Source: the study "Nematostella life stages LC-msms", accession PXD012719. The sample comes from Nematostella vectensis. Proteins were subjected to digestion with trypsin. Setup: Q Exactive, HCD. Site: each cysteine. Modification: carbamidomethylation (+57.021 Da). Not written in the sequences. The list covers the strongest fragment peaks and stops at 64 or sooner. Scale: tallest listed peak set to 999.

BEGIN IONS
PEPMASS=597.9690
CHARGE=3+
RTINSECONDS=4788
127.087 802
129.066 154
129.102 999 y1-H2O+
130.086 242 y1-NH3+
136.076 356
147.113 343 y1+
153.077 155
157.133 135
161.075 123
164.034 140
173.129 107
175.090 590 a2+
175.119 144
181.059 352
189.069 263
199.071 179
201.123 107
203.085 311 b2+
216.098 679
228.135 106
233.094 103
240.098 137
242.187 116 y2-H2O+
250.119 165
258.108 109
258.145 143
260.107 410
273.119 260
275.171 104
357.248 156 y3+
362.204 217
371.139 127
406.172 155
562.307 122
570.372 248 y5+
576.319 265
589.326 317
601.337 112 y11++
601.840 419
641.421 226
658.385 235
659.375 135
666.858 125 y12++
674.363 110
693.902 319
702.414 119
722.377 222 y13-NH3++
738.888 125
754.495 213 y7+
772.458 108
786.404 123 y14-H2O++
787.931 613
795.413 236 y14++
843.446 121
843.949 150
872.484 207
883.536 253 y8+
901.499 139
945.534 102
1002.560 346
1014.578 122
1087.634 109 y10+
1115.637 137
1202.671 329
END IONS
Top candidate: AMEQMNGFELAGRPLK
How sure: high
Modified residues: none
Molecular formula: C77H126N22O23S2
Calculated monoisotopic mass: 1790.8808 Da
Intensity explained: 30%
From protein: RRM domain-containing protein (NEMVEDRAFT_v1g216000, A7SQW0)
Protein positions: 272-287
Organism: Nematostella vectensis
Observed mass: 1790.885 Da